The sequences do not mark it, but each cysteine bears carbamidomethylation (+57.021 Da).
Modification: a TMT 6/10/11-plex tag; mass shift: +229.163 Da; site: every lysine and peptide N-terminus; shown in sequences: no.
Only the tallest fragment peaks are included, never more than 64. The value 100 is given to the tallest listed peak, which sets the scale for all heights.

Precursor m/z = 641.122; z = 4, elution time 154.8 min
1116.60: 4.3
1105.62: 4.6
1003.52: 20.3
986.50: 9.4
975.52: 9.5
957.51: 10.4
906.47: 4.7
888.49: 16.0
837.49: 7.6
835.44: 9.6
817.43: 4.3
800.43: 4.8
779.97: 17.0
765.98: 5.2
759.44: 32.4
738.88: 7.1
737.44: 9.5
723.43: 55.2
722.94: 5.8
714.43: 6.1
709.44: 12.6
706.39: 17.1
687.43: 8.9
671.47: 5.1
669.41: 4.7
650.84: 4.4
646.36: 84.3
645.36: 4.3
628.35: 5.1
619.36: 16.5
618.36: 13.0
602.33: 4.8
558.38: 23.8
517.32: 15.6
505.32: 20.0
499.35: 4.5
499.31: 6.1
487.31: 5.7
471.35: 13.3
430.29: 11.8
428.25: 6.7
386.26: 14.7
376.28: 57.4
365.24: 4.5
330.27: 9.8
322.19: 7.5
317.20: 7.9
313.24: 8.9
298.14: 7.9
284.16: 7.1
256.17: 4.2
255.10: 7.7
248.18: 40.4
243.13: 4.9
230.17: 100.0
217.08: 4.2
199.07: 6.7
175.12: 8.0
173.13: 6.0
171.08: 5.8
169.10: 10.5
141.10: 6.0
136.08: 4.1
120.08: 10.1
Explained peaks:
y1 +K	376.28
y2 +E	505.32
y3 +N	619.36
y4 +S	706.39
y5 +E	835.44
y6 +A	906.47
y7 +P	1003.52
y8 +L	1116.60
y9 2+ +K	737.44
y11 2+ +SL	837.49
b1 +S	317.20
b2 +L	430.29
b3 +S	517.32
b4 +E	646.36
b5 +L	759.44
b6 +E	888.49
b7 +S	975.52
b9 2+ +LK	723.43
b10 2+ +L	779.97
y2-H2O	487.31
y3-NH3	602.33
y5-H2O	817.43
y7-NH3	986.50
b3-H2O	499.31
b4-H2O	628.35
b7-H2O	957.51
b9-H2O 2+	714.43
a4	618.36
PA-CO internal	141.10
PA internal	169.10
SE-H2O internal	199.07
SE internal	217.08
EL internal	243.13
PAE internal	298.14
LK internal	471.35
SLK internal	558.38
SLKL internal	671.47
ESLK internal	687.43
whole tag	230.17
Possible sequences: {"SLSELESLKLPAESNEK": "high"}
Modifications: only the fixed ones | Formula: C104[13C]12H196N23[15N]3O37 | Monoisotopic mass: 2560.4568 Da | Matched intensity: 77% | From protein: Oxysterol-binding protein 1 (OSBP, P22059) | Taxon: Homo sapiens | Neutral mass: 2560.459 Da

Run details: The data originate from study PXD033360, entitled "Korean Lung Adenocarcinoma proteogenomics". Organism(s): Homo sapiens. Experimental condition: material: lung tissue; clinical group: never-smoker lung adenocarcinoma without EGFR or ALK alteration; extract: tryptic peptides, high-pH reversed-phase fraction, global proteome; fraction: 20. Cleaved with trypsin. The instrument in this experiment was Q Exactive; ions were fragmented by HCD.